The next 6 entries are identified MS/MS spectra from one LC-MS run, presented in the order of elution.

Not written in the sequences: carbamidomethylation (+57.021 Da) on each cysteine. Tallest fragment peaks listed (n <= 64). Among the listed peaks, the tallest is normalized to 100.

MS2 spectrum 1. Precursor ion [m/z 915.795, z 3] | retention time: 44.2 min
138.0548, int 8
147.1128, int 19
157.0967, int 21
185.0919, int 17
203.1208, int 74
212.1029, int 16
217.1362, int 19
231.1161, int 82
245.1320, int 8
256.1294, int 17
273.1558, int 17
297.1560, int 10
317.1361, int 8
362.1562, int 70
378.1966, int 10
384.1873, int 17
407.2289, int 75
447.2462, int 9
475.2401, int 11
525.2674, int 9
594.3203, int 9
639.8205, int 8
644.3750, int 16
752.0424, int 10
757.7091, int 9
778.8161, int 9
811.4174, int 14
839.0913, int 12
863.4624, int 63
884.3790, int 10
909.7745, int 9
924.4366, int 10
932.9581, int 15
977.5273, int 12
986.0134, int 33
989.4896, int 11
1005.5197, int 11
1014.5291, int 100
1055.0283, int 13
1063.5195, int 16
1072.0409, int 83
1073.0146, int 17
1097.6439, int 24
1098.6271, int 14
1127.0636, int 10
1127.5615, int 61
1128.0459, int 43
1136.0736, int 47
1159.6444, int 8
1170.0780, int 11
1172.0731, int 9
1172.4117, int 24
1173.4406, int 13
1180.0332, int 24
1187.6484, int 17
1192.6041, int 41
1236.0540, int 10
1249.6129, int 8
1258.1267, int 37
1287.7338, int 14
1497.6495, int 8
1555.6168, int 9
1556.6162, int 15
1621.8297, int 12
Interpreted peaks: y1 = 147.1128, y3 = 407.2289, y10 = 1159.6444, y11 = 1287.7338, y11(2+) = 644.3750, y18(2+) = 986.0134, y19(2+) = 1014.5291, y20(2+) = 1072.0409, y21(2+) = 1136.0736, y22(2+) = 1192.6041, y23(2+) = 1258.1267, y23(3+) = 839.0913, b2 = 231.1161, b3 = 362.1562, b4 = 475.2401, b22(2+) = 1170.0780, y19-18(2+) = 1005.5197, y20-17(2+) = 1063.5195, y21-18(2+) = 1127.0636, y21-17(2+) = 1127.5615, y23-17(2+) = 1249.6129, a2 = 203.1208, a4 = 447.2462, internal-MI-28 = 217.1362, internal-MI = 245.1320
Candidate sequences:
#1 MVMIQDGPQNTGADKPLRITGDPYK - 0.90
Bonds covered: 10 of 24
Likely interfering peptide: SPAQPADREEEDDDPNLPIQFSGSK, charge 3, m/z 914.75; its peaks: b2 = 185.0919, b3 = 256.1294, y4 = 378.1966, b4 = 384.1873, y5 = 525.2674, y8 = 863.4624, y11 = 1187.6484, b14 = 1555.6168

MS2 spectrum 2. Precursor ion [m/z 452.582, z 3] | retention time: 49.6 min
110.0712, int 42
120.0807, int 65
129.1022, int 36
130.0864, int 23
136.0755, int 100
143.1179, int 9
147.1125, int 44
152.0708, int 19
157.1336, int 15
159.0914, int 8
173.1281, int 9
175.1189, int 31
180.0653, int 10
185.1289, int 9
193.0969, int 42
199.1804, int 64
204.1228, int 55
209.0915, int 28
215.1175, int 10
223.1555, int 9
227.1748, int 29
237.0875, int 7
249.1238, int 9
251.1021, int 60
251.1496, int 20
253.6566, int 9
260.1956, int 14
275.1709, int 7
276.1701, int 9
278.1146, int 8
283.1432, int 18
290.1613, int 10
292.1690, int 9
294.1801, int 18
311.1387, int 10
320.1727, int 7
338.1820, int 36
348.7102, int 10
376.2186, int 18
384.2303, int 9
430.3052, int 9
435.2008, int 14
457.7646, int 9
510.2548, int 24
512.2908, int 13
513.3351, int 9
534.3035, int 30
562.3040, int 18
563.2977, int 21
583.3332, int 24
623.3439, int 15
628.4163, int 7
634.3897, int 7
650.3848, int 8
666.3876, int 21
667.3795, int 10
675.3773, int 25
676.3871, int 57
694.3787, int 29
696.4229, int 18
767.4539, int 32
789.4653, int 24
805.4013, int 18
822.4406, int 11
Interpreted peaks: y1 = 147.1125, y2 = 294.1801, y4 = 510.2548, y5 = 623.3439, y6 = 694.3787, y7 = 822.4406, b2 = 251.1496, b3 = 338.1820, b5 = 534.3035, y1-18 = 129.1022, y1-17 = 130.0864, y2-18 = 276.1701, y7-17 = 805.4013, b3-18 = 320.1727, a2 = 223.1555, immonium H = 110.0712, immonium F = 120.0807
Candidate sequences:
#1 HISPVQALSEFK - 0.99
Bonds covered: 8 of 11

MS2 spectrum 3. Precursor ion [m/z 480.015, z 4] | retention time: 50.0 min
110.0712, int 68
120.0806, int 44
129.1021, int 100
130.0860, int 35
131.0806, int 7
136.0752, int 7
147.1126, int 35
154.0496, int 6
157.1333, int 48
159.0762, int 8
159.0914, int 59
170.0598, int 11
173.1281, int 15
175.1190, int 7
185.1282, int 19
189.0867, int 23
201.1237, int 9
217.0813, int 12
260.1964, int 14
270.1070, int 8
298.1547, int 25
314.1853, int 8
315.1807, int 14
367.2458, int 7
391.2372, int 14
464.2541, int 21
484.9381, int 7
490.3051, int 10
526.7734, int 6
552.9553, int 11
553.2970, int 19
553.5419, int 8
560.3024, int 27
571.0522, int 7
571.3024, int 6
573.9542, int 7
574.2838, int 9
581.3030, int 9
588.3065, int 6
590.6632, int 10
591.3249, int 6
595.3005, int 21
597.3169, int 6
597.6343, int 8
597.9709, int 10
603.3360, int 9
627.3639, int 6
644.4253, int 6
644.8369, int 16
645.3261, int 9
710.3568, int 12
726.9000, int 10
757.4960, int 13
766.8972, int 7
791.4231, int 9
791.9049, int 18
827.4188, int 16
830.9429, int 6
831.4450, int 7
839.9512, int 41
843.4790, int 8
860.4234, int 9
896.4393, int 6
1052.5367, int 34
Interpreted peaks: y1 = 175.1190, y8(2+) = 464.2541, y16(3+) = 590.6632, b8 = 843.4790, immonium F = 120.0806
Candidate sequences:
#1 FLNRVAAAFPGDVDRLR - 0.90
Bonds covered: 4 of 16

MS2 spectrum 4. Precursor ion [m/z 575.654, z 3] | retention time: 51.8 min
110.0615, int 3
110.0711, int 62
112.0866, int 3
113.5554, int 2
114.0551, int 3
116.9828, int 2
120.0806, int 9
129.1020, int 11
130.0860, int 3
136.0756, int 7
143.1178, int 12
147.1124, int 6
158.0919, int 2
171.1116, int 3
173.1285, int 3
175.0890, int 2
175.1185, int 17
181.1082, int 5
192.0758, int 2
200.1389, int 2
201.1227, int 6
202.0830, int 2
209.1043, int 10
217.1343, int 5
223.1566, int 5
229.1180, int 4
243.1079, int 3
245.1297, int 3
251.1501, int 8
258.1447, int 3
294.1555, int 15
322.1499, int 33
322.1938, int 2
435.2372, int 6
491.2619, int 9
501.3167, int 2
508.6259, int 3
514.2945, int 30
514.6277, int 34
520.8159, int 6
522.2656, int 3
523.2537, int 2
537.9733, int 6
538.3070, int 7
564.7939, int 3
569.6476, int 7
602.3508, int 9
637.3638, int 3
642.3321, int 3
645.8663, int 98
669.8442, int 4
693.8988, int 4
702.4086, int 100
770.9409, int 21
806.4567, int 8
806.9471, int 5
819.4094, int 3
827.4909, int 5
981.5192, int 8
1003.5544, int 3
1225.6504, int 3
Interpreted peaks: y1 = 175.1185, y4 = 501.3167, y9(2+) = 520.8159, y10(2+) = 602.3508, y11(2+) = 645.8663, y12(2+) = 702.4086, y13(2+) = 770.9409, y13(3+) = 514.2945, y14(2+) = 806.4567, y14(3+) = 537.9733, b1 = 114.0551, b3 = 322.1499, b4 = 435.2372, b5 = 522.2656, b12(2+) = 669.8442, y1-17 = 158.0919, y12-17(2+) = 693.8988, a3 = 294.1555, precursor-18(3+) = 569.6476, internal-LS-28 = 173.1285, internal-AH-28 = 181.1082, internal-LS = 201.1227, internal-AH = 209.1043, internal-HL-28 = 223.1566, internal-HL = 251.1501, immonium H = 110.0711, immonium R-17 = 112.0866, immonium Y = 136.0756, y13(3+) 13C = 514.6277, y14(3+) 13C = 538.3070
Candidate sequences:
#1 [+42.0106]-AAHLSYGRVNLNVLR - 0.99
Bonds covered: 9 of 14

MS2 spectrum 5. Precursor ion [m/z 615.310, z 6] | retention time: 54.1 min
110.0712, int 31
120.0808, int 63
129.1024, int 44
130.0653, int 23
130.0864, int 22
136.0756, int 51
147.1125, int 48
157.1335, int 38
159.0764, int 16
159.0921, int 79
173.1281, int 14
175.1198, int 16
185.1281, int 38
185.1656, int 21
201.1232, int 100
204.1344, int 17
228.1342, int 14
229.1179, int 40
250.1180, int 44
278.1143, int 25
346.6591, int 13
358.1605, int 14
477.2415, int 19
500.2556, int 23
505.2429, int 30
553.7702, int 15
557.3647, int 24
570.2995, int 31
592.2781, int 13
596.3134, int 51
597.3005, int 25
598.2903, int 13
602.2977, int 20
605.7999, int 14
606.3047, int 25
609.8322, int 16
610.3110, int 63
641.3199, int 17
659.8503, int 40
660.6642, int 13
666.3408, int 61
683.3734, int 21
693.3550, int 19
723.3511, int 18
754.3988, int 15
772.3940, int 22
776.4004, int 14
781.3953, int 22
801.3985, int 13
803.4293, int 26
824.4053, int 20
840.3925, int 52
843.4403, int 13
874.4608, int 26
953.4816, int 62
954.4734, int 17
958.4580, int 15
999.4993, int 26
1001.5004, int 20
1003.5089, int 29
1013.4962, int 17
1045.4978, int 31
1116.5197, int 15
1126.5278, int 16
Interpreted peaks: y1 = 147.1125, y5 = 570.2995, y18(3+) = 666.3408, b7 = 723.3511, b10(2+) = 505.2429, b11(2+) = 553.7702, b12(2+) = 610.3110, b13(2+) = 659.8503, b15(2+) = 781.3953, y1-18 = 129.1024, y1-17 = 130.0864, b15-18(2+) = 772.3940, immonium H = 110.0712, immonium F = 120.0808, immonium Y = 136.0756, immonium W = 159.0921
Candidate sequences:
#1 SGARVDHQTGPIVWGEPGTNGQHAFYQLIHQGTK - 0.90
Bonds covered: 9 of 33

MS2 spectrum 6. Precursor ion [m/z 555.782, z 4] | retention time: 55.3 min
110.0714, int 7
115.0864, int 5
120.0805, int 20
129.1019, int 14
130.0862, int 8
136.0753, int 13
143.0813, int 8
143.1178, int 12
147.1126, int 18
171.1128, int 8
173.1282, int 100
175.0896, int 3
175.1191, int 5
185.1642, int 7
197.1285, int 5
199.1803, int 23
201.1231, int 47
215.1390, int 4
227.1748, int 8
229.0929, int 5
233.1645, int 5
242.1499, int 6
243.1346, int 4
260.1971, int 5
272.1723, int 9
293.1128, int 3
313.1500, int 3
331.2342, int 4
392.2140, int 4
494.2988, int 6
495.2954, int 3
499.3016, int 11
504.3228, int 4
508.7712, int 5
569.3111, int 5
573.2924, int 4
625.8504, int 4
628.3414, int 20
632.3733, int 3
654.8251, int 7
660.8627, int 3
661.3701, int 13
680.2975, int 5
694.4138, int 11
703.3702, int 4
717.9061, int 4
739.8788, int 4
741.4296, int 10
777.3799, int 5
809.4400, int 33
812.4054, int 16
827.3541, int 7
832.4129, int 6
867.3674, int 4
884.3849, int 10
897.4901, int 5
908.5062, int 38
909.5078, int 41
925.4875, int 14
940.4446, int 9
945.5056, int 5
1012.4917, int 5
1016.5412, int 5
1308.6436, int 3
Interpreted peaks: y1 = 147.1126, y6 = 703.3702, y7 = 832.4129, y8 = 945.5056, y9 = 1016.5412, y9(2+) = 508.7712, y10(2+) = 573.2924, y11 = 1308.6436, y11(2+) = 654.8251, y13(2+) = 739.8788, b2 = 143.0813, b3 = 242.1499, y1-18 = 129.1019, y1-17 = 130.0862, a2 = 115.0864, immonium Y = 136.0753
Candidate sequences:
#1 AAVPSGASTGIYEALELRDGDK - 0.90
Bonds covered: 10 of 21

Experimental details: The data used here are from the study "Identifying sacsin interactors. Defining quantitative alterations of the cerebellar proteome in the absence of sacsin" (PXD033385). Species listed for the study: Homo sapiens and Mus musculus. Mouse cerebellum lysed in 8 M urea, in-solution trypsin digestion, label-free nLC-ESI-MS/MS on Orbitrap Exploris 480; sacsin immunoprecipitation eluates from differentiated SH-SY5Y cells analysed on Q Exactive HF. Sample conditions: strain: C57BL/6; material: cerebellum; genotype: wild type; extract: whole tissue lysate (8 M urea); method: Orbitrap Exploris 480. Proteins were cut into peptides with trypsin. Fragmented by HCD.